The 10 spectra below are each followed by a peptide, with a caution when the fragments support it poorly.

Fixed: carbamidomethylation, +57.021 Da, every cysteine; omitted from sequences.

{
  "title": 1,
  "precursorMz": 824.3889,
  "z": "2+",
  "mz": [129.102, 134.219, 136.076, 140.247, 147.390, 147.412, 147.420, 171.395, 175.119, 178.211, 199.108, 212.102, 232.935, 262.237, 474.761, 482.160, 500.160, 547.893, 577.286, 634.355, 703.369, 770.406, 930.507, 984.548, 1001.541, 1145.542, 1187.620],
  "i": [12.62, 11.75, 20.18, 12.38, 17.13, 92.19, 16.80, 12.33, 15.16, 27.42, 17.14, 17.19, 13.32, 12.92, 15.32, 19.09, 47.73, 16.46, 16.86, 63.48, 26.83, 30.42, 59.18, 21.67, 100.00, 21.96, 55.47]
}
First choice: no confident match
Neutral mass: 1646.763 Da

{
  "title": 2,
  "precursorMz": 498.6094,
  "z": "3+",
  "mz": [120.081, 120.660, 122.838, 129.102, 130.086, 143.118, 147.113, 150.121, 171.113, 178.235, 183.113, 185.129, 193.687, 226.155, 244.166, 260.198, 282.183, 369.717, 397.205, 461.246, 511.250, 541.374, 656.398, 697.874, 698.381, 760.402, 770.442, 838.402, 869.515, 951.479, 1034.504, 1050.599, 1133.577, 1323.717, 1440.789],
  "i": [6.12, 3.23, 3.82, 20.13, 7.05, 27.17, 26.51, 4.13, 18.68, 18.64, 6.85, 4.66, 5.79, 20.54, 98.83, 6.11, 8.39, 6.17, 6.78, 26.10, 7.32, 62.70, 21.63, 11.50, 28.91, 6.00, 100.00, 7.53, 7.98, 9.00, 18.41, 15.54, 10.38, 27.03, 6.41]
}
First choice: VACLHQDLLTVPK
Assignment confidence: strong
Lower-ranked matches: none found
Precursor mass error: -0.5 ppm; Neutral mass: 1492.806 Da
Fragment ions: 129.102 = y1-H2O, 130.086 = y1-NH3, 143.118 = a2, 147.113 = y1, 171.113 = b2, 226.155 = y2-H2O, 244.166 = y2, 697.874 = y12(2+), 1050.599 = y9, 1133.577 = b10-H2O, 1323.717 = y11

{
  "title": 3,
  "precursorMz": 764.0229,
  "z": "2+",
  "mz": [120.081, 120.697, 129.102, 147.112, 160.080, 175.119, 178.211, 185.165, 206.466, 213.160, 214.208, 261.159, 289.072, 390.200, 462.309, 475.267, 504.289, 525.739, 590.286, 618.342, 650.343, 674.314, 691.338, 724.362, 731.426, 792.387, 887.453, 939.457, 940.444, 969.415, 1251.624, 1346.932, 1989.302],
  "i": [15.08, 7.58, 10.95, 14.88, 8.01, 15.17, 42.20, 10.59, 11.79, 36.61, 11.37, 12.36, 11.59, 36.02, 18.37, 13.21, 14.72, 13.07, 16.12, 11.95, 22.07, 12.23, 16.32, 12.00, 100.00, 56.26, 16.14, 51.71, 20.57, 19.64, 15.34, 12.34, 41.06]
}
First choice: no reliable match
Neutral mass: 1526.031 Da

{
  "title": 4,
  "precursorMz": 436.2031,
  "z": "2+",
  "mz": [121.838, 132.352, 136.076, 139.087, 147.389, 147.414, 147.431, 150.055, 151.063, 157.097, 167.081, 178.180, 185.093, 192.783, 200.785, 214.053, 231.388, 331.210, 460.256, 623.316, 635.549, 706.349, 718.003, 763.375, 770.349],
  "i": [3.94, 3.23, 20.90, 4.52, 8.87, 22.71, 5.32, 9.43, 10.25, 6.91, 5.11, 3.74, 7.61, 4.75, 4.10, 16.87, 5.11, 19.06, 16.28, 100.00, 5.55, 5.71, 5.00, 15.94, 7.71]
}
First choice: TM(ox)YEGVR
Assignment confidence: strong
Lower-ranked matches: none found
Precursor mass error: +1.3 ppm; Neutral mass: 870.392 Da
Fragment ions: 136.076 = Y immonium, 157.097 = int(GV), 185.093 = b2-CH4SO, 331.210 = y3, 460.256 = y4, 623.316 = y5, 706.349 = y6-CH4SO, 770.349 = y6

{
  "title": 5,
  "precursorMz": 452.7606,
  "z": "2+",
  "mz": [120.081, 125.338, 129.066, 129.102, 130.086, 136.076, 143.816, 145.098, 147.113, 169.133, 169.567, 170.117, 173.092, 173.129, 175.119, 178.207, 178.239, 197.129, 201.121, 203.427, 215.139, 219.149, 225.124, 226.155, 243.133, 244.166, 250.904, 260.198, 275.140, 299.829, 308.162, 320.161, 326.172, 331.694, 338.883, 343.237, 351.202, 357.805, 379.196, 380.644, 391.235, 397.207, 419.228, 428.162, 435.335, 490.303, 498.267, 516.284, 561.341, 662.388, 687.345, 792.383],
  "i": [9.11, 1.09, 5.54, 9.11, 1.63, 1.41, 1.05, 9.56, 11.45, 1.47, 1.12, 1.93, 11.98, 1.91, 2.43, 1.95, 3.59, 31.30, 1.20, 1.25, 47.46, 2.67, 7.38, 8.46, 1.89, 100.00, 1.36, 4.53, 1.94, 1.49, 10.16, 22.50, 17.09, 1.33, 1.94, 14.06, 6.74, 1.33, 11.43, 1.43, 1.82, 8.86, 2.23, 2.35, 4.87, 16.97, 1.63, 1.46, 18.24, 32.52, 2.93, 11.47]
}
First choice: EITAFVPK
Assignment confidence: strong
Lower-ranked matches: none found
Precursor mass error: +0.1 ppm; Neutral mass: 903.507 Da
Fragment ions: 120.081 = F immonium, 129.102 = y1-H2O, 130.086 = y1-NH3, 145.098 = int(TA-CO), 147.113 = y1, 169.133 = int(VP-CO), 173.092 = int(TA), 197.129 = int(VP), 215.139 = a2, 225.124 = b2-H2O, 226.155 = y2-H2O, 243.133 = b2, 244.166 = y2, 320.161 = int(TAF), 326.172 = b3-H2O, 331.694 = y6(2+), 343.237 = y3, 397.207 = b4-H2O, 419.228 = int(TAFV), 490.303 = y4, 561.341 = y5, 662.388 = y6

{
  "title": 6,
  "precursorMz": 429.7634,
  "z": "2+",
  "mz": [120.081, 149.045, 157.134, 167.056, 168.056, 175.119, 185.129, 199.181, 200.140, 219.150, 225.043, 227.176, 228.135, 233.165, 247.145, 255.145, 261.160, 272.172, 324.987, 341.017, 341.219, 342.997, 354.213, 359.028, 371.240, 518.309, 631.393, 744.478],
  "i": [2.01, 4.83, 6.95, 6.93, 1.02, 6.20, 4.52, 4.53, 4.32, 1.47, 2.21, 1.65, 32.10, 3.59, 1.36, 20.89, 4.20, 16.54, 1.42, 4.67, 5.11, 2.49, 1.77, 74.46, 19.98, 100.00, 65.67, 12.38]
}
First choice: NIIFVPR
Assignment confidence: weak
Lower-ranked matches: NIFIVPR [very weak]
Neutral mass: 857.512 Da
Fragment ions for the leading candidate: 120.081 = F immonium, 175.119 = y1, 199.181 = int(II-CO), 200.140 = a2, 219.150 = int(FV-CO), 227.176 = int(II), 228.135 = b2, 233.165 = int(IF-CO), 247.145 = int(FV), 255.145 = y2-NH3, 261.160 = int(IF), 272.172 = y2, 341.219 = b3, 354.213 = y3-NH3, 371.240 = y3, 518.309 = y4, 631.393 = y5, 744.478 = y6

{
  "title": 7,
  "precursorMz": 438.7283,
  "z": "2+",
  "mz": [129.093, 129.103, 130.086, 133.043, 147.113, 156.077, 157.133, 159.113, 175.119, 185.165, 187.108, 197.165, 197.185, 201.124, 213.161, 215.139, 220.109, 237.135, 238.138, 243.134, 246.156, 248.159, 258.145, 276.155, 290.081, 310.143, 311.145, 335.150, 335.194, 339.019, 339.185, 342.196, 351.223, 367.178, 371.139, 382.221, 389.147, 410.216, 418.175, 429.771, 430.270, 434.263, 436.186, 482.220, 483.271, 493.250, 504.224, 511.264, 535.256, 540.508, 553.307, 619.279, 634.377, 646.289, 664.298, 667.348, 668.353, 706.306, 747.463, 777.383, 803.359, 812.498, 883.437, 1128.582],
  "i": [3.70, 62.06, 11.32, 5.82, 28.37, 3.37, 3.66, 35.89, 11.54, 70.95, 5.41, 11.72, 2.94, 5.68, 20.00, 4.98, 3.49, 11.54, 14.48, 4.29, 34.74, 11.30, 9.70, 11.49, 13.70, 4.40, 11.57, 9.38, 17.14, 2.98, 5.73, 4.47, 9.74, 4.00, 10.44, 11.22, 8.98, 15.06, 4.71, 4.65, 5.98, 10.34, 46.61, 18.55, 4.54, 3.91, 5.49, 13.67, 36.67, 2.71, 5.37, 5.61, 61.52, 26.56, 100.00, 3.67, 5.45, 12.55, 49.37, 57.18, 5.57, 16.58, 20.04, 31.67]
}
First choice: VLEVCEK
Assignment confidence: very strong
Lower-ranked matches: none found
Precursor mass error: -0.2 ppm; Neutral mass: 875.442 Da
Fragment ions: 129.103 = y1-H2O, 130.086 = y1-NH3, 133.043 = C(cam) immonium, 147.113 = y1, 185.165 = a2, 213.161 = b2, 258.145 = y2-H2O, 276.155 = y2, 371.139 = int(EVC-H2O), 389.147 = int(EVC), 418.175 = y3-H2O, 436.186 = y3, 535.256 = y4, 646.289 = y5-H2O, 664.298 = y5, 777.383 = y6

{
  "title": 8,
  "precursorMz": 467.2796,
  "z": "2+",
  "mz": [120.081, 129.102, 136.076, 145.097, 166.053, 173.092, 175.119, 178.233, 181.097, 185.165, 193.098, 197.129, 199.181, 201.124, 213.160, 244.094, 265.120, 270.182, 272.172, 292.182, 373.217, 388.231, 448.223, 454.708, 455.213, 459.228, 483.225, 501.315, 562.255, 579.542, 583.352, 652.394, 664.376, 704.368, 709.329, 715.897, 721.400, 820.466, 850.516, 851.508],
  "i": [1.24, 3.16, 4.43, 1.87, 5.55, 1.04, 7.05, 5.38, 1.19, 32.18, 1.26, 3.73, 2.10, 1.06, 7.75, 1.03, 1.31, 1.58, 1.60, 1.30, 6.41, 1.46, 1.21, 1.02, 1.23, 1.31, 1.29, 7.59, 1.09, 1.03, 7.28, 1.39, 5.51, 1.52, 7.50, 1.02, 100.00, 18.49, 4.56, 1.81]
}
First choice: IVGYGAVVR
Assignment confidence: strong
Lower-ranked matches: none found
Precursor mass error: +0.3 ppm; Neutral mass: 932.545 Da
Fragment ions: 136.076 = Y immonium, 175.119 = y1, 185.165 = a2, 213.160 = b2, 270.182 = b3, 501.315 = y5, 664.376 = y6, 704.368 = y7-NH3, 721.400 = y7, 820.466 = y8

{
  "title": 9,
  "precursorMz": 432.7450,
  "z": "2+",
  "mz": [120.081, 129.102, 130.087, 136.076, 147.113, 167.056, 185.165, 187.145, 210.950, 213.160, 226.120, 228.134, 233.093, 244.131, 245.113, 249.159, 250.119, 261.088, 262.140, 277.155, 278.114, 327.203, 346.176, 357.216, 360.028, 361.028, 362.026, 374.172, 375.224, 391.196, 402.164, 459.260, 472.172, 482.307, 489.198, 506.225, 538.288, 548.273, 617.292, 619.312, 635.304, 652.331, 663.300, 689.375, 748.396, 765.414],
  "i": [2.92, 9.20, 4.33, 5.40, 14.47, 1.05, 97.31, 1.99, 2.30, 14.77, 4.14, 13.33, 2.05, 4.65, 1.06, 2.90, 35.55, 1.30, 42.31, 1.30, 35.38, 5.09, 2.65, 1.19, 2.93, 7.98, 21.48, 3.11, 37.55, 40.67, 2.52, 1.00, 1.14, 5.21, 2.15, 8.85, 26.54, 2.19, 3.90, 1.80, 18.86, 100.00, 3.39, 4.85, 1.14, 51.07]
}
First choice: VINYLDK
Assignment confidence: very strong
Lower-ranked matches: none found
Precursor mass error: +0.2 ppm; Neutral mass: 863.475 Da
Fragment ions: 129.102 = y1-H2O, 130.087 = y1-NH3, 136.076 = Y immonium, 147.113 = y1, 185.165 = a2, 213.160 = b2, 228.134 = int(IN), 244.131 = y2-H2O, 245.113 = y2-NH3, 249.159 = int(YL-CO), 250.119 = int(NY-CO), 262.140 = y2, 277.155 = int(YL), 278.114 = int(NY), 327.203 = b3, 357.216 = y3-H2O, 375.224 = y3, 391.196 = int(INY), 506.225 = int(NYLD), 538.288 = y4, 635.304 = y5-NH3, 652.331 = y5, 765.414 = y6

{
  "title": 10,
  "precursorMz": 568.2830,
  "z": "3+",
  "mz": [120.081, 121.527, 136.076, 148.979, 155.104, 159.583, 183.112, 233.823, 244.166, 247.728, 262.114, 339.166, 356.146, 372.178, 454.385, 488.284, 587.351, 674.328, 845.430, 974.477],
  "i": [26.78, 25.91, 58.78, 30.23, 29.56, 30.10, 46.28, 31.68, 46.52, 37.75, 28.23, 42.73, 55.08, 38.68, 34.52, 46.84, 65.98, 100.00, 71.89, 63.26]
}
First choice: EVQCVLEEEVNNLK
Assignment confidence: strong
Lower-ranked matches: none found
Precursor mass error: +1.7 ppm; Neutral mass: 1701.827 Da
Fragment ions: 339.166 = b3-H2O, 372.178 = int(LEE), 488.284 = y4, 587.351 = y5, 845.430 = y7, 974.477 = y8

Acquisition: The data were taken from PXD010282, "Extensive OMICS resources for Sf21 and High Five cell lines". Organisms in this study: Spodoptera frugiperda and Trichoplusia ni. Proteolysis was carried out with trypsin. Note that fragments of known charge are reported as if singly charged.